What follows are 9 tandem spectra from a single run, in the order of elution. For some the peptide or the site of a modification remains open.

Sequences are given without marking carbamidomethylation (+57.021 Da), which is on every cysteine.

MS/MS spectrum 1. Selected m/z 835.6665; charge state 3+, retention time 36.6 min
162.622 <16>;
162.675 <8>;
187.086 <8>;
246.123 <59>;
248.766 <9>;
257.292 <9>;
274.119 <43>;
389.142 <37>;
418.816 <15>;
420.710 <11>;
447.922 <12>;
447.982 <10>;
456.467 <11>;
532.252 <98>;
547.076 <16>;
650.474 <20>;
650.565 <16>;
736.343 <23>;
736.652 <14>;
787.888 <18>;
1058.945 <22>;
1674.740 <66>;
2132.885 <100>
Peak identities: 246.123 a2, 274.119 b2, 389.142 b3, 532.252 y4, 1058.945 y18++, 1674.740 y15-H3PO4, 2132.885 b19-H3PO4
Best match: SWDESQGS[Phospho]NENVDTTKDPCQK
Posterior probability: 0.30
Close rivals: SWDESQGSNENVDT[Phospho]TKDPCQK (0.25); SWDESQGSNENVDTT[Phospho]KDPCQK (0.25)
Positional isomers that this scan does not fully resolve.
Precursor neutral mass: 2503.978 Da

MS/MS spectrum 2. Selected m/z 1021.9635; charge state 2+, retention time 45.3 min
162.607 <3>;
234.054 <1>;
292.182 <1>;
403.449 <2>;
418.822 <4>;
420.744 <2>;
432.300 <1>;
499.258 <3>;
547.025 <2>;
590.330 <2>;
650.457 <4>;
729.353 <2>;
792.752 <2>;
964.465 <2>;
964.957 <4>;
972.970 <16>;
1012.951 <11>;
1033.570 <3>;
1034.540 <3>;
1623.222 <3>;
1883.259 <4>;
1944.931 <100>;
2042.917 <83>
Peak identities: 499.258 b4, 590.330 y6, 972.970 precursor-H3PO4++, 1012.951 precursor-H2O++, 1033.570 y11, 2042.917 precursor
Best match: RLNDNDS[Phospho]DASSVVGGTVTR
Posterior probability: 0.55
Close rivals: nothing close
Precursor neutral mass: 2041.912 Da

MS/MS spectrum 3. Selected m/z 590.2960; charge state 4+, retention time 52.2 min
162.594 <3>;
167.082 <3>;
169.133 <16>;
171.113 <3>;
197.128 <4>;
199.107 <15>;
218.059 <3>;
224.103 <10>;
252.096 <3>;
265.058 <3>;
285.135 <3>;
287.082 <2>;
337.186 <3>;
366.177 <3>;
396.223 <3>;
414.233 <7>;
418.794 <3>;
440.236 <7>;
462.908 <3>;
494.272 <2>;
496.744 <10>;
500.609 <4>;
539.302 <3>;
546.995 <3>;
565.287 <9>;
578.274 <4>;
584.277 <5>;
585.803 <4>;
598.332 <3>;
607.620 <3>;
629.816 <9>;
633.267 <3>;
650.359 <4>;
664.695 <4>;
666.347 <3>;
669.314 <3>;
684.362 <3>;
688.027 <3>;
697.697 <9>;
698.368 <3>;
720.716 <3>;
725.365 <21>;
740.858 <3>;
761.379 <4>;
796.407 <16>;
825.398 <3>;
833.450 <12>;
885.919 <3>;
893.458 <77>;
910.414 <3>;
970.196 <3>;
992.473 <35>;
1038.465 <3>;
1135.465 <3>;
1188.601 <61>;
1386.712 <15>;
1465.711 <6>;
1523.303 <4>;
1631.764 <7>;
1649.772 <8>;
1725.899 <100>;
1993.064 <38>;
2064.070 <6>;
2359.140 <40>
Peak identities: 171.113 a2, 199.107 b2, 265.058 internal PS[Phospho], 366.177 internal VEH, 440.236 y3, 462.908 y12+++, 494.272 internal KVEH, 500.609 y13+++, 539.302 y4, 585.803 precursor-H2O++++, 629.816 y11++, 633.267 b6, 684.362 b13-H3PO4++, 725.365 y6, 761.379 b8-H3PO4, 796.407 y7, 893.458 y8, 1386.712 y12, 1465.711 b13, 1725.899 y15, 1993.064 y18
Best match: TPS[Phospho]PGLPELKVEHPAGEVHQR
Posterior probability: 0.98
Close rivals: nothing close
Elemental formula: C100H161N30O34P
Theoretical neutral mass: 2357.1529 Da
Precursor error: +0.8 ppm
Precursor neutral mass: 2357.155 Da

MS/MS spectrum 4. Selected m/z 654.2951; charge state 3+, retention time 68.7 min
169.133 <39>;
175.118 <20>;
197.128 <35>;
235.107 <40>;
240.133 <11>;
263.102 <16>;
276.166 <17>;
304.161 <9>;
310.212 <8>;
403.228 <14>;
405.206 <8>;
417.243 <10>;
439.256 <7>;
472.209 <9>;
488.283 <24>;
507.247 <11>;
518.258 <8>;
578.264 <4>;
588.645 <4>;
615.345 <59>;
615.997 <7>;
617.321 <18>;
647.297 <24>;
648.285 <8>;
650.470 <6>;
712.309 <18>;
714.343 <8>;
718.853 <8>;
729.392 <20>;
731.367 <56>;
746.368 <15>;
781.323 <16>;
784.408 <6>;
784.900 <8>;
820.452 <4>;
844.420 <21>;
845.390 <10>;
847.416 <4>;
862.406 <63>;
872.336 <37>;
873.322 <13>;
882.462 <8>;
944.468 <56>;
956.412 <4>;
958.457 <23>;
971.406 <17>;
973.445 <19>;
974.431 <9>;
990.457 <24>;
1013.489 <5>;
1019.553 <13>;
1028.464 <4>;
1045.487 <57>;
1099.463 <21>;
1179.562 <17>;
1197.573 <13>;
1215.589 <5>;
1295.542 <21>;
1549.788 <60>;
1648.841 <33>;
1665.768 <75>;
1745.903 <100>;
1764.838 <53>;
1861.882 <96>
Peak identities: 175.118 y1, 304.161 y2, 417.243 y3, 488.283 y4, 617.321 y5, 648.285 precursor-H2O+++, 712.309 b6, 714.343 y6-NH3, 731.367 y6, 862.406 y7, 872.336 b7, 971.406 b8, 973.445 y8-NH3, 990.457 y8, 1099.463 b9
Best match: SQMHLDCVQMNEALER
Posterior probability: 0.99
Close rivals: nothing close
Elemental formula: C78H129N25O28S3
Theoretical neutral mass: 1959.8601 Da
Precursor error: +1.7 ppm
Precursor neutral mass: 1959.863 Da

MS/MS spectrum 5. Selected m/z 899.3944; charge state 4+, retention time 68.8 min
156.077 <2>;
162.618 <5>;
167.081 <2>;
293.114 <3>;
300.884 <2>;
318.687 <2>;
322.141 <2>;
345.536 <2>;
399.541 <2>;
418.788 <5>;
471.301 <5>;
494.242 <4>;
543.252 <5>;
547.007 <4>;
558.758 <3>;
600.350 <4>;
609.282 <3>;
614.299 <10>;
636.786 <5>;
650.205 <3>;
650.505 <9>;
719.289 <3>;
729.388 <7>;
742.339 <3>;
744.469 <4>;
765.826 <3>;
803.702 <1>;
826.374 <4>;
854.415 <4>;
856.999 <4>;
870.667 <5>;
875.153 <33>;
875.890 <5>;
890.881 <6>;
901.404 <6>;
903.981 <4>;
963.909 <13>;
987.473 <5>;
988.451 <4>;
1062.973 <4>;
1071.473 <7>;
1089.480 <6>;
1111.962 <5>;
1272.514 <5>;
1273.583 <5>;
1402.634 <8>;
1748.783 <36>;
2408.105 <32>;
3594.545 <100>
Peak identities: 293.114 b2, 471.301 y4, 494.242 y8++, 543.252 b4, 558.758 y9++, 600.350 y5, 609.282 y10++, 614.299 b5, 729.388 y6, 765.826 y13-H3PO4++, 854.415 b16++, 901.404 b8, 963.909 y16-H3PO4++, 987.473 y8, 988.451 b9, 1062.973 y18-H3PO4++, 1071.473 b10-H2O, 1089.480 b10, 1111.962 y18++, 1273.583 b12, 2408.105 y21-H3PO4, 3594.545 precursor
Best match: YELHAGTESTPSVVVHVCES[Phospho]DTEEEEEARPK
Posterior probability: 0.95
Close rivals: nothing close
Elemental formula: C147H229N40O61PS
Theoretical neutral mass: 3593.5505 Da
Precursor error: -0.6 ppm
Precursor neutral mass: 3593.548 Da

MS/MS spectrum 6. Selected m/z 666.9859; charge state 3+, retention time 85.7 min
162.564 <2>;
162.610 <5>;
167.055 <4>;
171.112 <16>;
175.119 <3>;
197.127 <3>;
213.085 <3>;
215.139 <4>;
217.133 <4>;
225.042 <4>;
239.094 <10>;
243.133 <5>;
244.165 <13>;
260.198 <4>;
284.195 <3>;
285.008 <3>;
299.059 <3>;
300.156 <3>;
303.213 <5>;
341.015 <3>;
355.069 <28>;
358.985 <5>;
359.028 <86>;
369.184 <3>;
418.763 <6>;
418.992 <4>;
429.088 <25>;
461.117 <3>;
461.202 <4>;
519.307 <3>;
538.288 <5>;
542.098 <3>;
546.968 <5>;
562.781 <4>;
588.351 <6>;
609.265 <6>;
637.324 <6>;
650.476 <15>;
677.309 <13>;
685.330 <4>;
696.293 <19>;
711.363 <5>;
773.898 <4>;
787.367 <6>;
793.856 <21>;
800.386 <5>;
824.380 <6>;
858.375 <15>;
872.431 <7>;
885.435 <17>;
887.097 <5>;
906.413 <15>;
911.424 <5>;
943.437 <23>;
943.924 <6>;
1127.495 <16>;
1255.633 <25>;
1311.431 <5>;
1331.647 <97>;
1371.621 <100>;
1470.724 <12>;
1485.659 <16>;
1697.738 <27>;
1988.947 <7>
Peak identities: 171.112 b2, 215.139 internal LE-CO, 243.133 internal LE, 244.165 y2, 284.195 b3, 300.156 internal GLE, 461.202 internal PFTD, 609.265 y5, 637.324 y12-H3PO4++, 677.309 y12-H2O++, 696.293 y6, 793.856 y14++, 824.380 y7, 858.375 y15++, 906.413 y16-NH3++, 911.424 y8, 943.437 y17++, 1127.495 y10, 1371.621 y12, 1470.724 b14-NH3, 1485.659 y13, 1697.738 y15-H2O
Best match: LGLETNPFTDSKSPTS[Phospho]PK
Posterior probability: 0.90
Close rivals: LGLETNPFTDSKSPT[Phospho]SPK (0.05)
Positional isomers that this scan does not fully resolve.
Elemental formula: C84H136N21O33P
Theoretical neutral mass: 1997.9347 Da
Precursor error: +0.6 ppm
Precursor neutral mass: 1997.936 Da

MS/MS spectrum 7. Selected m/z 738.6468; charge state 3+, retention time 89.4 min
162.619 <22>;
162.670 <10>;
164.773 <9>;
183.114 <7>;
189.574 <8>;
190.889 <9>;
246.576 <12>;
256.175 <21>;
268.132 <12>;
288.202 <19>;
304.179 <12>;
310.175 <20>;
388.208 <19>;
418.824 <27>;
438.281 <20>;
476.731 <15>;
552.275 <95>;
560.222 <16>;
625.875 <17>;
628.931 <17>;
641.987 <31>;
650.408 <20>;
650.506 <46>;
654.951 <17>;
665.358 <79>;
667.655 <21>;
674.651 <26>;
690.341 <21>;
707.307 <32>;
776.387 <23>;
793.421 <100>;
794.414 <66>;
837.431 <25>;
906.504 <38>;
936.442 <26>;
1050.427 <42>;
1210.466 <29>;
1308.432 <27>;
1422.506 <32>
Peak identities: 256.175 b2, 268.132 y4-NH3++, 310.175 y2, 438.281 b4-H3PO4, 552.275 y4, 665.358 y5, 776.387 y6-NH3, 793.421 y6, 906.504 y7, 1050.427 b9-H3PO4, 1210.466 b10-H3PO4, 1308.432 b10
Best match: RVS[Phospho]ISDS[Phospho]QDCIQLNQYK
Posterior probability: 0.50
Close rivals: RVS[Phospho]IS[Phospho]DSQDCIQLNQYK (0.40); RVSIS[Phospho]DS[Phospho]QDCIQLNQYK (0.05)
Positional isomers that this scan does not fully resolve.
Precursor neutral mass: 2212.919 Da

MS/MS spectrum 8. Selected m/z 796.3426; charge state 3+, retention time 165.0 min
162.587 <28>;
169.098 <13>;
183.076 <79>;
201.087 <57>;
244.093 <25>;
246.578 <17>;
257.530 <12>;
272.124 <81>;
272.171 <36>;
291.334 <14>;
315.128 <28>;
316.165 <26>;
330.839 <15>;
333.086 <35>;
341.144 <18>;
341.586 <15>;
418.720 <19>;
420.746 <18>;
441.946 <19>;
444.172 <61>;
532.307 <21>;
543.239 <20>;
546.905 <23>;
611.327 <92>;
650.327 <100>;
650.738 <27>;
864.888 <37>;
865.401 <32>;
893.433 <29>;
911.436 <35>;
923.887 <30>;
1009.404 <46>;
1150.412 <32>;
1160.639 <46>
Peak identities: 169.098 internal PA, 183.076 b2-H2O, 201.087 b2, 244.093 internal AGD, 272.124 b3, 272.171 y2, 315.128 internal AAGD, 316.165 internal PAF, 444.172 b5, 543.239 b6, 611.327 y5, 911.436 y9-H3PO4, 1009.404 y9
Best match: [Acetyl]-SAAGDVPAFFQNMGSSS[Phospho]PNQPR
Posterior probability: 0.55
Close rivals: [Acetyl]-SAAGDVPAFFQNMGSS[Phospho]SPNQPR (0.20); [Acetyl]-SAAGDVPAFFQNMGS[Phospho]SSPNQPR (0.15)
Positional isomers that this scan does not fully resolve.
Precursor neutral mass: 2386.006 Da

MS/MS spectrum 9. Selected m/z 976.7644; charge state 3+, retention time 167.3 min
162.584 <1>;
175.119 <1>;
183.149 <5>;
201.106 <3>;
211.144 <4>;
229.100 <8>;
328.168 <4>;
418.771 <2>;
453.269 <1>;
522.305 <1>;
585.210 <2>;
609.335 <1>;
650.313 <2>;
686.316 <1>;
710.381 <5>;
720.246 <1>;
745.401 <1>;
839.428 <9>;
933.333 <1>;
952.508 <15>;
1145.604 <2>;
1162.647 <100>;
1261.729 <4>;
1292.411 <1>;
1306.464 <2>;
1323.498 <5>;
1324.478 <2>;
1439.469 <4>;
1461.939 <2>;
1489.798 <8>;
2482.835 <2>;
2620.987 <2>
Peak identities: 175.119 y1, 183.149 internal PI-CO, 201.106 internal PM-CO, 211.144 internal PI, 229.100 internal PM, 328.168 internal PMV, 453.269 internal PILE, 522.305 y4, 609.335 y5, 710.381 y6, 745.401 y13++, 839.428 y7, 952.508 y8, 1145.604 y10-NH3, 1162.647 y10, 1261.729 y11, 1292.411 b11, 1439.469 b12, 1489.798 y13
Best match: ATS[Phospho]PSCSDYENFPMVPILETSYLAR
Posterior probability: 0.35
Close rivals: ATSPSCSDY[Phospho]ENFPMVPILETSYLAR (0.35); ATSPS[Phospho]CSDYENFPMVPILETSYLAR (0.10); ATSPSCS[Phospho]DYENFPMVPILETSYLAR (0.05)
Positional isomers that this scan does not fully resolve.
Precursor neutral mass: 2927.271 Da

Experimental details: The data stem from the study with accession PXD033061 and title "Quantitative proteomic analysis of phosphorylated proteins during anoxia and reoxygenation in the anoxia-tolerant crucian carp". The sample was sourced from Carassius carassius. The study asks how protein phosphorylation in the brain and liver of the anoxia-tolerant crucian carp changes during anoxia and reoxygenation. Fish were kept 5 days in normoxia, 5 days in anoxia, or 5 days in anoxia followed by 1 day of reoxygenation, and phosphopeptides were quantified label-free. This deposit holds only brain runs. Conditions of this sample: material: brain; extract: phosphopeptides (TiO2 enrichment). The proteins were cleaved with trypsin. Measured on Q Exactive.